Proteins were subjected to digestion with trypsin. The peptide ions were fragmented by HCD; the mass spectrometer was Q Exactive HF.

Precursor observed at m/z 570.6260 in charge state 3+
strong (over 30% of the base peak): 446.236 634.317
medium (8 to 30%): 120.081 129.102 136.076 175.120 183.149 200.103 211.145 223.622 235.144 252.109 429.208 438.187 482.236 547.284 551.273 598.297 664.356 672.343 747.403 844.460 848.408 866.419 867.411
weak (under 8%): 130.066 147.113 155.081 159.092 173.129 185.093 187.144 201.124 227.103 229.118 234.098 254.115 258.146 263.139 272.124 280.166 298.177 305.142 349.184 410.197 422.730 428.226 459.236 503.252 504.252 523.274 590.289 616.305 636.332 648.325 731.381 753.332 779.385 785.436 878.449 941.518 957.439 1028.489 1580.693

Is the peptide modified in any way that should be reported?
Nope.

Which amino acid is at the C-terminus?
R, arginine.

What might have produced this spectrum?
GGHWLIDSPISTPSSR
Reliability: 99%

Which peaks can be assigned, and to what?
175.12  y1+
349.18  y3+
446.24  y4+
223.62  y4++
547.28  y5+
634.32  y6+
747.40  y7+
844.46  y8+
422.73  y8++
252.11  b3+
438.19  b4+
551.27  b5+
664.36  b6+
779.39  b7+
866.42  b8+
482.24  b9++
428.23  y4-H2O+
429.21  y4-NH3+
616.31  y6-H2O+
1028.49  y10-H2O+
234.10  b3-H2O+
848.41  b8-H2O+
672.34  b13-H2O++
410.20  a4+
523.27  a5+
173.13  int(IS-CO)
183.15  int(PI-CO)
185.09  int(SP)
201.12  int(IS)
211.15  int(PI)
229.12  int(ID)
254.12  int(PSS-H2O)
272.12  int(PSS)
280.17  int(SPI-H2O)
298.18  int(SPI)
159.09  imm(W)